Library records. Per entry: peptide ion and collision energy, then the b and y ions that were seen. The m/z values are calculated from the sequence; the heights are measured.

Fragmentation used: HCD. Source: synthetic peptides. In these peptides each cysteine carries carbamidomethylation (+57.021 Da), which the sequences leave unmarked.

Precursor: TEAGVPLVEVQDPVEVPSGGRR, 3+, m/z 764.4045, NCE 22
231.098 160 b2
302.135 40 b3
359.156 80 b4
458.225 150 b5
527.294 40 y10^2
668.361 10 b7
698.371 20 y13^2
762.892 50 y14^2
812.426 90 y15^2
868.968 10 y16^2
917.495 999 y17^2
967.029 50 y18^2
995.541 130 b10
1031.058 300 y20^2
1053.580 50 y10

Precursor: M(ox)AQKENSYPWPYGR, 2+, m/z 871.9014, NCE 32
175.119 110 y1
219.080 100 b2
232.140 120 y2
347.138 220 b3
395.204 80 y3
475.233 150 b4
492.257 749 y4
604.276 90 b5
678.336 130 y5
698.836 160 y11^2
718.319 30 b6
762.865 60 y12^2
775.389 999 y6
798.384 70 y13^2
938.452 270 y7
968.414 60 b8
1025.484 230 y8
1139.527 490 y9
1251.546 60 b10
1268.569 669 y10
1396.664 310 y11
1524.723 50 y12

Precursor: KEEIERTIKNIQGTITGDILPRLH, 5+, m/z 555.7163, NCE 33
156.077 140 y1
258.145 10 b2
261.661 180 y4^2
269.161 20 y2
318.203 70 y5^2
374.745 30 y6^2
387.187 50 b3
425.262 20 y3
452.261 20 b11^3
460.769 20 y8^2
474.268 10 y13^3
500.271 40 b4
511.293 50 y9^2
522.315 999 y4
547.637 30 b14^3
564.325 30 b9^2
567.835 20 y10^2
585.332 20 b15^3
619.014 10 b16^3
621.346 30 b10^2
635.399 140 y5
646.870 20 y12^2
676.364 160 b18^3
677.888 30 b11^2
741.917 20 b12^2
748.483 30 y6
820.952 40 b14^2
863.510 20 y7
877.494 30 b15^2
920.531 30 y8
999.547 10 b8
1014.042 90 b18^2
1021.579 20 y9

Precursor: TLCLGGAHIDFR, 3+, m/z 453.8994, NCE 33
175.119 230 y1
215.139 280 b2
322.187 799 y2
344.182 460 y5^2
375.170 50 b3
379.701 70 y6^2
408.212 130 y7^2
436.722 749 y8^2
437.214 649 y3
493.264 460 y9^2
550.298 500 y4
573.280 340 y10^2
629.822 20 y11^2
687.357 330 y5
758.394 90 y6
815.416 170 y7
872.437 999 y8
985.521 120 y9

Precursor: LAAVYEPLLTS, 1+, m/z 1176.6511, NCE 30
185.128 120 b2
207.098 60 y2
256.166 430 b3
320.182 130 y3
355.234 240 b4
433.266 20 y4
518.297 160 b5
530.318 999 y5
647.340 180 b6
659.361 60 y6
744.393 80 b7
857.477 100 b8
970.561 40 b9
1071.609 10 b10

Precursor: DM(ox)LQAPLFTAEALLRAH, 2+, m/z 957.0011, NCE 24
156.077 300 y1
227.114 70 y2
263.070 420 b2
376.154 280 b3
383.215 160 y3
496.299 110 y4
504.212 430 b4
575.249 869 b5
609.383 100 y5
669.880 160 y12^2
680.420 110 y6
705.399 150 y13^2
769.428 150 y14^2
785.386 80 b7
809.463 50 y7
825.970 220 y15^2
879.466 60 b16^2
880.500 130 y8
899.488 270 y16^2
932.455 100 b8
981.548 320 y9
1033.502 50 b9
1128.616 160 y10
1233.582 30 b11
1241.700 50 y11
1304.619 40 b12
1338.753 999 y12
1409.790 230 y13

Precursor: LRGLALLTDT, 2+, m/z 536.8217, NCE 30
120.066 270 y1
235.092 390 y2
270.192 30 b2
312.713 40 b6^2
336.140 160 y3
369.255 40 b7^2
419.779 120 b8^2
440.298 50 b4
449.224 40 y4
477.293 30 b9^2
511.335 220 b5
624.419 999 b6
737.503 989 b7
838.551 450 b8
953.578 270 b9